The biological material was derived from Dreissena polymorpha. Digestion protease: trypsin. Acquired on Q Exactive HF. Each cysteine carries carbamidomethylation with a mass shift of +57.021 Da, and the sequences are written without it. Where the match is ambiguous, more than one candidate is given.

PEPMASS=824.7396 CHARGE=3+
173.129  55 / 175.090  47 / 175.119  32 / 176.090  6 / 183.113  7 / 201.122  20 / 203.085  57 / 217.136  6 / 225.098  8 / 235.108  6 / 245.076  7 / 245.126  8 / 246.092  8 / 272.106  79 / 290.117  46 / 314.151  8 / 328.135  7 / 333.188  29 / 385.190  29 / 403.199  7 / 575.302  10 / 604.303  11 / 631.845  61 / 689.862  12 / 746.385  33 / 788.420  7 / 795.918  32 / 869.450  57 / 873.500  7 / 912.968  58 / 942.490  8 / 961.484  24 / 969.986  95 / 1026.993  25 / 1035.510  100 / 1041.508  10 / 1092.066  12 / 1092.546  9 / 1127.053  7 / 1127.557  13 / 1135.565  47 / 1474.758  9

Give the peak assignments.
[(175.119, "y1+"), (333.188, "y3+"), (604.303, "y6+"), (873.500, "y8+"), (575.302, "y10++"), (631.845, "y11++"), (746.385, "y13++"), (795.918, "y14++"), (869.450, "y15++"), (912.968, "y16++"), (969.986, "y17++"), (1035.510, "y18++"), (1092.066, "y19++"), (1135.565, "y20++"), (203.085, "b2+"), (290.117, "b3+"), (403.199, "b4+"), (245.126, "y2-NH3+"), (1026.993, "y18-NH3++"), (1127.053, "y20-NH3++"), (272.106, "b3-H2O+"), (385.190, "b4-H2O+"), (961.484, "b17-H2O++"), (175.090, "a2+"), (173.129, "internal SI-CO"), (183.113, "internal SI-H2O"), (201.122, "internal SI"), (235.108, "internal SF"), (246.092, "internal MN"), (1127.557, "y20-NH3++ M+1")]

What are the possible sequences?
1. AMSIMNSFVNDIFERIAAEASR (secure)